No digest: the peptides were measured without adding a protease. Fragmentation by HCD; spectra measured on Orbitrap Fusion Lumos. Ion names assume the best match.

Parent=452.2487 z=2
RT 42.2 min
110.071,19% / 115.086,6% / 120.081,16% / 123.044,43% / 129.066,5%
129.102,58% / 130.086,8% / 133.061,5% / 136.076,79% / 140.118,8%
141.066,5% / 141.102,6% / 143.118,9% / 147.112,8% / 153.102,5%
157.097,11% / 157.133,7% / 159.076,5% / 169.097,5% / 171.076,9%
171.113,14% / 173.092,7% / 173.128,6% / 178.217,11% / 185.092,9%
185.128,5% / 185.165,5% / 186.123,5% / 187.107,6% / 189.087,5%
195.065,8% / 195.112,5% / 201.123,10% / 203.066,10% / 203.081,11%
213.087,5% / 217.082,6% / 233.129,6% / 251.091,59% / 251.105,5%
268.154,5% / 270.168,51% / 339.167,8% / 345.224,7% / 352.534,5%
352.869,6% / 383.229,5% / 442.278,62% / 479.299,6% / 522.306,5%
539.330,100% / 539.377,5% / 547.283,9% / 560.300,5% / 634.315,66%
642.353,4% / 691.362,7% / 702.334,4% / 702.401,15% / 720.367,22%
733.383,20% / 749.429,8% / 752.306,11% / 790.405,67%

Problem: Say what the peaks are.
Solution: y3+ 345.224, y5+ 547.283, y6+ 634.315, y7+ 733.383, y8+ 790.405, b2+ 171.113, b2-H2O+ 153.102, a2+ 143.118

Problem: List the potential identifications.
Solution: IGVSSDRGL (prob. 99%)